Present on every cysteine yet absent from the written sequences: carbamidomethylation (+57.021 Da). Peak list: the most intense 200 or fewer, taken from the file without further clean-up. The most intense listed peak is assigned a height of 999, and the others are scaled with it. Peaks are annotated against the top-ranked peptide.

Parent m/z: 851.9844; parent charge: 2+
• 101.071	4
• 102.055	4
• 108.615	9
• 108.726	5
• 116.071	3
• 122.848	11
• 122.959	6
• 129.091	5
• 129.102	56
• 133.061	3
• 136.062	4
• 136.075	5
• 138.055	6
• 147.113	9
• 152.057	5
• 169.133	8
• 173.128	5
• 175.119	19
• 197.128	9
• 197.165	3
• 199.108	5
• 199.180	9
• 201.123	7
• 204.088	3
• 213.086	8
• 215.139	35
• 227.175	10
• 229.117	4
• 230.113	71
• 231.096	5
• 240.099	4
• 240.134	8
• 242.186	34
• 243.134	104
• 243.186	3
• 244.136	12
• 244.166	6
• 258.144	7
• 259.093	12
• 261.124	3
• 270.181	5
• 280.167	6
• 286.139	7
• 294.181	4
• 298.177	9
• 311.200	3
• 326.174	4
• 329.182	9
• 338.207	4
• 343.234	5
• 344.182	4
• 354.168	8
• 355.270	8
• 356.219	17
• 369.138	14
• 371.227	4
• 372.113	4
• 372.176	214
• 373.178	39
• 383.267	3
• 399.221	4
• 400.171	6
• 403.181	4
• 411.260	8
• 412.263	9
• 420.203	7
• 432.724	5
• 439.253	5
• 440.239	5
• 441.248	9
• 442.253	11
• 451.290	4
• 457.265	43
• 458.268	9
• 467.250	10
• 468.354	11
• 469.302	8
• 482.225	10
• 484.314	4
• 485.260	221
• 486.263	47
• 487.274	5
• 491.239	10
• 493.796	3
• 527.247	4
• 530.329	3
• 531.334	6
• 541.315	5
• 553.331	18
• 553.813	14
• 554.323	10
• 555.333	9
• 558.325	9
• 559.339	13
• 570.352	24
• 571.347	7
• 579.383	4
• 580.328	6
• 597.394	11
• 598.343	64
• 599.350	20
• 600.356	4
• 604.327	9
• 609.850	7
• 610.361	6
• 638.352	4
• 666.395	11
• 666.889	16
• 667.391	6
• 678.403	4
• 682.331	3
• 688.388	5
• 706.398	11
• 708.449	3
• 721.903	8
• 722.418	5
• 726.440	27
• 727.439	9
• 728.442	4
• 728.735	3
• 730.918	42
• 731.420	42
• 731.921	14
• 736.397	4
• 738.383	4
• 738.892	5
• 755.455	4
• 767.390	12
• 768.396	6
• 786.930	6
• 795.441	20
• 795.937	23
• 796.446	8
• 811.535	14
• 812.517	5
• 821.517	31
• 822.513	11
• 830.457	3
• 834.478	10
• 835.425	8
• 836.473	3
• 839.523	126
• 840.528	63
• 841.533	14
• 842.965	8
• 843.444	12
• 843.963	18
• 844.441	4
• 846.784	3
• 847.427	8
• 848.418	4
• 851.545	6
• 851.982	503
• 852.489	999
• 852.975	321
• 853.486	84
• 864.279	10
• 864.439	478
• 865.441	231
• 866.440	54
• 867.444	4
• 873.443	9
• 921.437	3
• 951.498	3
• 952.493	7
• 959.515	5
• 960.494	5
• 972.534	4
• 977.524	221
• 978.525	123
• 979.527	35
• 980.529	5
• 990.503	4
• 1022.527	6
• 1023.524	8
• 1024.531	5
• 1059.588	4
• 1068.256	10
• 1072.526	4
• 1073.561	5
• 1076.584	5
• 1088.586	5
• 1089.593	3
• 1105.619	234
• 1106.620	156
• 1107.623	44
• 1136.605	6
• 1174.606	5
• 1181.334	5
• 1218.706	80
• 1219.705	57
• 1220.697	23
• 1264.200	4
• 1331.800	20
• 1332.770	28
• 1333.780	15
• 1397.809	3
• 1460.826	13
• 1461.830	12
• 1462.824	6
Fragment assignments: 175.119 y1+ | 420.203 y3+ | 491.239 y4+ | 604.327 y5+ | 767.390 y6+ | 864.439 y7+ | 432.724 y7++ | 977.524 y8+ | 1105.619 y9+ | 1218.706 y10+ | 609.850 y10++ | 666.395 y11++ | 1460.826 y12+ | 730.918 y12++ | 795.441 y13++ | 243.134 b2+ | 372.176 b3+ | 485.260 b4+ | 598.343 b5+ | 726.440 b6+ | 839.523 b7+ | 1397.809 b12+ | 960.494 y8-NH3+ | 1088.586 y9-NH3+ | 786.930 y13-NH3++ | 354.168 b3-H2O+ | 467.250 b4-H2O+ | 580.328 b5-H2O+ | 821.517 b7-H2O+ | 411.260 b7-H2O++ | 541.315 b9-H2O++ | 215.139 a2+ | 344.182 a3+ | 457.265 a4+ | 570.352 a5+ | 851.982 p++ | 199.180 int LI-CO | 227.175 int LI | 231.096 int EE-CO | 242.186 int IK | 259.093 int EE | 261.124 int PY | 338.207 int ELI-H2O | 355.270 int LIK | 356.219 int ELI | 468.354 int LIKL | 484.314 int ELIK | 102.055 E immonium | 136.075 Y immonium | 244.136 b2+ isotope | 373.178 b3+ isotope | 458.268 a4+ isotope | 486.263 b4+ isotope | 599.350 b5+ isotope | 600.356 b5+ 2nd isotope | 727.439 b6+ isotope | 728.442 b6+ 2nd isotope | 731.420 y12++ isotope | 731.921 y12++ 2nd isotope | 768.396 y6+ isotope | 795.937 y13++ isotope | 796.446 y13++ 2nd isotope | 822.513 b7-H2O+ isotope | 840.528 b7+ isotope | 841.533 b7+ 2nd isotope | 852.489 p++ isotope | 865.441 y7+ isotope | 866.440 y7+ 2nd isotope | 867.444 y7+ 3rd isotope | 978.525 y8+ isotope | 979.527 y8+ 2nd isotope | 980.529 y8+ 3rd isotope | 1089.593 y9-NH3+ isotope | 1106.620 y9+ isotope | 1107.623 y9+ 2nd isotope | 1219.705 y10+ isotope | 1461.830 y12+ isotope | 1462.824 y12+ 2nd isotope
Ranking: {"IEELIKLPYLANMR": "secure"}
Mods: none; Mass error: +3.2 ppm; Bond coverage: 13 of 13; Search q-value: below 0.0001

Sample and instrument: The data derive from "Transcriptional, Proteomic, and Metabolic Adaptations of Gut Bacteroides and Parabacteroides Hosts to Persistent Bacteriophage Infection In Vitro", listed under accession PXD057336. Proteins were digested with trypsin. Mass spectrometer: Orbitrap Exploris 480. Fragmentation method: HCD.